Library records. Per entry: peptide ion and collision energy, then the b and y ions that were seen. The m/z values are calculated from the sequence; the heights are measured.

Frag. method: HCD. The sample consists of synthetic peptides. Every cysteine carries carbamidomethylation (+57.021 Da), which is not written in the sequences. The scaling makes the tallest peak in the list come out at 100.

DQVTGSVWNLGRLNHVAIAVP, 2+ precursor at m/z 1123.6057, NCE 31
116.071 2 y1
244.093 19 b2
343.161 7 b3
444.209 3 b4
501.230 2 b5
839.426 62 b15^2
888.961 53 b16^2
924.479 100 b17^2
981.021 53 b18^2
1016.540 72 b19^2
1066.074 22 b20^2
1066.092 22 y20^2
1540.787 3 b14

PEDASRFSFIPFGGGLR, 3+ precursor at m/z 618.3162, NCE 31
175.119 4 y1
227.103 9 b2
328.654 1 b6^2
342.130 3 b3
352.198 54 y7^2
402.188 2 b7^2
402.246 2 y4
408.740 1 y8^2
413.167 1 b4
445.704 13 b8^2
459.267 22 y5
519.238 26 b9^2
575.780 10 b10^2
606.336 24 y6
624.306 3 b11^2
656.300 1 b6
703.389 100 y7
720.891 3 y13^2
756.410 8 y14^2
813.923 32 y15^2
816.473 2 y8
878.444 24 y16^2
890.400 6 b8
1037.469 35 b9
1150.553 20 b10
1197.641 1 y11

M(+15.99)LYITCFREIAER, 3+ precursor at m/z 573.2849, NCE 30
175.119 10 y1
261.127 12 b2
304.162 1 y2
375.199 9 y3
424.190 10 b3
540.766 5 y8^2
591.290 34 y9^2
647.832 52 y10^2
729.364 100 y11^2
785.906 19 y12^2

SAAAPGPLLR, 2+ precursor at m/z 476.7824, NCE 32
159.076 25 b2
175.119 3 y1
230.114 57 b3
278.184 1 y5^2
288.203 1 y2
301.151 7 b4
326.711 32 y6^2
362.229 3 y7^2
398.203 1 b5
401.287 1 y3
498.340 6 y4
555.361 11 y5
652.414 100 y6
723.451 9 y7
794.488 12 y8
865.525 1 y9

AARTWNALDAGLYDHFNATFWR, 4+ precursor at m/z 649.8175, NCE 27
175.119 10 y1
299.183 5 b3
350.680 8 b6^2
386.198 20 b7^2
500.254 8 b9^2
539.765 9 y8^2
586.310 6 b5
597.278 9 y9^2
609.314 7 y4
678.810 20 y10^2
680.352 7 y5
700.353 16 b6
735.352 10 y11^2
763.862 43 y12^2
771.390 58 b7
794.394 12 y6
799.381 35 y13^2
856.894 100 y14^2
884.474 8 b8
913.436 20 y15^2
941.463 11 y7
948.955 5 y16^2
999.501 6 b9
1078.522 8 y8
1127.559 5 b11
1193.549 8 y9

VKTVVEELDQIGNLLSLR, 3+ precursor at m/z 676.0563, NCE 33
175.119 6 y1
228.171 6 b2
288.203 3 y2
329.218 3 b3
375.235 20 y3
393.224 2 b7^2
428.287 5 b4
443.279 1 y8^2
488.319 31 y4
507.279 4 b9^2
527.355 5 b5
571.309 3 b10^2
601.403 10 y5
656.398 5 b6
715.446 17 y6
769.925 2 b14^2
772.468 100 y7
785.440 9 b7
885.552 21 y8
898.524 6 b8
1013.551 11 b9
1128.637 4 y10
1141.610 17 b10
1254.694 1 b11

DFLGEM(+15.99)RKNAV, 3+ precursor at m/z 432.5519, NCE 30
118.086 10 y1
189.123 3 y2
216.134 1 y4^2
263.103 19 b2
303.166 1 y3
367.703 5 y6^2
376.187 1 b3
460.735 71 y8^2
517.277 100 y9^2
590.811 4 y10^2
734.398 2 y6
920.462 2 y8

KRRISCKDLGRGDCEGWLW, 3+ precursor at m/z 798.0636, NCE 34
205.097 100 y1
318.181 28 y2
465.277 8 b7^2
522.790 70 b8^2
771.918 22 b13^2
944.965 47 b16^2
1038.005 26 b17^2
1094.547 16 b18^2

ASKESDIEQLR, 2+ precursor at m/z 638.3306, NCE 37
159.076 4 b2
175.119 29 y1
287.171 4 b3
288.203 6 y2
416.214 13 b4
416.262 17 y3
503.246 1 b5
545.304 21 y4
551.275 2 b10^2
559.296 13 y9^2
602.812 3 y10^2
618.273 3 b6
658.388 59 y5
731.357 1 b7
773.415 25 y6
860.447 96 y7
989.490 100 y8
1117.585 10 y9
1204.617 2 y10

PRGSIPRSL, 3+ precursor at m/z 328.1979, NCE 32
127.584 2 b2^2
132.102 1 y1
156.095 2 b3^2
199.611 6 b4^2
219.134 1 y2
236.648 7 y4^2
254.161 26 b2
311.183 5 b3
375.235 11 y3
382.730 1 b7^2
398.215 60 b4
443.267 1 y8^2
472.288 100 y4
511.299 3 b5
585.372 1 y5

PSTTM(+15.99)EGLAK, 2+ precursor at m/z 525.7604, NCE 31
147.113 46 y1
185.092 60 b2
218.150 27 y2
286.140 10 b3
383.194 8 y7^2
387.187 10 b4
388.255 16 y4
433.718 6 y8^2
477.234 6 y9^2
663.265 7 b6
664.333 19 y6
720.287 6 b7
765.381 35 y7
833.371 10 b8
866.429 77 y8
904.408 14 b9
953.461 100 y9